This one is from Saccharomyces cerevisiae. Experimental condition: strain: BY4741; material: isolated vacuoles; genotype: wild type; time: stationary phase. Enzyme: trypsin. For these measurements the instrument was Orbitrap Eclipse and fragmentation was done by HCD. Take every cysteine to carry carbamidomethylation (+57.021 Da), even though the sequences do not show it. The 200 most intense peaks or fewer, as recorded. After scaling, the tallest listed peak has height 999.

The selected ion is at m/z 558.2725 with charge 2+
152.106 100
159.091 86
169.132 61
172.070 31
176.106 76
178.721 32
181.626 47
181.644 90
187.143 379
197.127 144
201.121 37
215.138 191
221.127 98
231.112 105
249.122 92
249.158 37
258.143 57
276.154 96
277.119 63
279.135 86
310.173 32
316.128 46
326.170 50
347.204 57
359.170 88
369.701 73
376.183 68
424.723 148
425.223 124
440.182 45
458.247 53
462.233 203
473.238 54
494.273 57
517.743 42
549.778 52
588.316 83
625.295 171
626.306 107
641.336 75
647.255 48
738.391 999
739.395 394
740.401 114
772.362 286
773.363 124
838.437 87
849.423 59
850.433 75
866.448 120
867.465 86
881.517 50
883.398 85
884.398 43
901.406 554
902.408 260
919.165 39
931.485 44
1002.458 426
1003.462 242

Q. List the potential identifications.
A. LTEFYWEK
Conf.: 0.99

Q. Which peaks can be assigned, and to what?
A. y6+ 901.41, y7+ 1002.46, a2+ 187.14, y5+ 772.36, y6+ isotope 902.41, y7+ isotope 1003.46, y3+ 462.23, b2+ 215.14, y4+ 625.30, b2-H2O+ 197.13, y5+ isotope 773.36, y2+ 276.15, internal EF-CO 249.12, imm(W) 159.09, y6-H2O+ 883.40, internal EF 277.12, y2-H2O+ 258.14, b4-H2O+ 473.24, b3-H2O+ 326.17, internal WE 316.13, internal EFY 440.18, y6-H2O+ isotope 884.40

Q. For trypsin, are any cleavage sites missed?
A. None.

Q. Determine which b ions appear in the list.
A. b2.

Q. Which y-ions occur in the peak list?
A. y2, y3, y4, y5, y6 and y7.

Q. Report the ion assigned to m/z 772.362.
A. m/z 772.362, ion y5+, the last 5 residues (FYWEK), charge 1+.